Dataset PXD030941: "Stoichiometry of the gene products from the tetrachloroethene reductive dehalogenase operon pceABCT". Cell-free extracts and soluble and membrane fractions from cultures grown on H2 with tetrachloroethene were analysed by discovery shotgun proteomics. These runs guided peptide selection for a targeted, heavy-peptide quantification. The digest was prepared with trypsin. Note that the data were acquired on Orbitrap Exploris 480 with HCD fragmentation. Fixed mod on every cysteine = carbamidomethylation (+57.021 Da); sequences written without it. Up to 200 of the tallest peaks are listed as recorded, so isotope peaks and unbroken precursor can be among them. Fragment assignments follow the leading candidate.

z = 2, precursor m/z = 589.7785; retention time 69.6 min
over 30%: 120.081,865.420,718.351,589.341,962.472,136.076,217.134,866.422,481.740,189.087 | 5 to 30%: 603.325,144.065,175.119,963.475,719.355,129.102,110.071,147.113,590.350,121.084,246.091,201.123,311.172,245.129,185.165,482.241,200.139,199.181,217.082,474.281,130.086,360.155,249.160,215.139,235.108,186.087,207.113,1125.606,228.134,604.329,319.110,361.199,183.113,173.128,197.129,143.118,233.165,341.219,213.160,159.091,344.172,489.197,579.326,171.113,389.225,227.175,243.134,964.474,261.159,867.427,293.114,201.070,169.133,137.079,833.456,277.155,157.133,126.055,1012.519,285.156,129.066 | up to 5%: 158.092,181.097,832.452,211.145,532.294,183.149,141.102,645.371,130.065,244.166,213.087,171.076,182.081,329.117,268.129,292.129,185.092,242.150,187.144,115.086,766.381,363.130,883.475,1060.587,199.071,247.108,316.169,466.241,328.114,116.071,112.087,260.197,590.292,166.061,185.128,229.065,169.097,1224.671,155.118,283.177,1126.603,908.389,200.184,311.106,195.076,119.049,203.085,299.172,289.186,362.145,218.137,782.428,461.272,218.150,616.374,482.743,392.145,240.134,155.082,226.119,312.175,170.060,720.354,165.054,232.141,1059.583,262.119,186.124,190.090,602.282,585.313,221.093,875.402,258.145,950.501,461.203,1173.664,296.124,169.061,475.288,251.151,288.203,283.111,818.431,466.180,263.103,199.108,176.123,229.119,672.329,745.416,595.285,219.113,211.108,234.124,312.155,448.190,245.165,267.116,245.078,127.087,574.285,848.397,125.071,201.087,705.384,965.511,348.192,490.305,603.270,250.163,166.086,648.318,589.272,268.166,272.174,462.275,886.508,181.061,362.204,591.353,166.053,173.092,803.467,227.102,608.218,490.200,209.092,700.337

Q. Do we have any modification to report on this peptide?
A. None to report.

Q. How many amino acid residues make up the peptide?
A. The peptide is 9 residues long.

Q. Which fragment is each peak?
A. 175.119 is y1 +R | 361.199 is y2 +W | 474.281 is y3 +I | 603.325 is y4 +E | 718.351 is y5 +D | 865.420 is y6 +F | 962.472 is y7 +P | 481.740 is y7++ | 217.082 is b2 +DT | 461.203 is b4 +PF | 158.092 is y1-NH3 | 344.172 is y2-NH3 | 585.313 is y4-H2O | 700.337 is y5-H2O | 848.397 is y6-NH3 | 199.071 is b2-H2O | 296.124 is b3-H2O | 189.087 is a2 | 171.113 is int. TP-CO | 181.097 is int. TP-H2O | 199.108 is int. TP | 215.139 is int. EI-CO | 217.134 is int. PF-CO | 235.108 is int. FD-CO | 243.134 is int. EI | 245.078 is int. DE | 245.129 is int. PF | 263.103 is int. FD | 360.155 is int. PFD | 392.145 is int. FDE | 489.197 is int. PFDE | 602.282 is int. PFDEI | 112.087 is imm(R-NH3) | 120.081 is imm(F) | 159.091 is imm(W) | 121.084 is imm(F) isotope | 176.123 is y1 isotope | 190.090 is a2 isotope | 218.137 is int. PF-CO isotope | 362.204 is y2 isotope | 475.288 is y3 isotope | 482.241 is y7++ isotope | 482.743 is y7++ 2nd isotope | 490.200 is int. PFDE isotope | 604.329 is y4 isotope | 719.355 is y5 isotope | 720.354 is y5 2nd isotope | 866.422 is y6 isotope | 867.427 is y6 2nd isotope | 963.475 is y7 isotope | 964.474 is y7 2nd isotope

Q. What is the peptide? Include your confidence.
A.
1) DTPFDEIWR [99%]
Another precursor seems to contribute: MNIGQVLETHLGWAAK (3+), giving 147.113 is y1 | 218.150 is y2 | 246.091 is b2 | 289.186 is y3 | 645.371 is y6 | 782.428 is y7 | 883.475 is y8 | 1012.519 is y9 | 1125.606 is y10 | 1224.671 is y11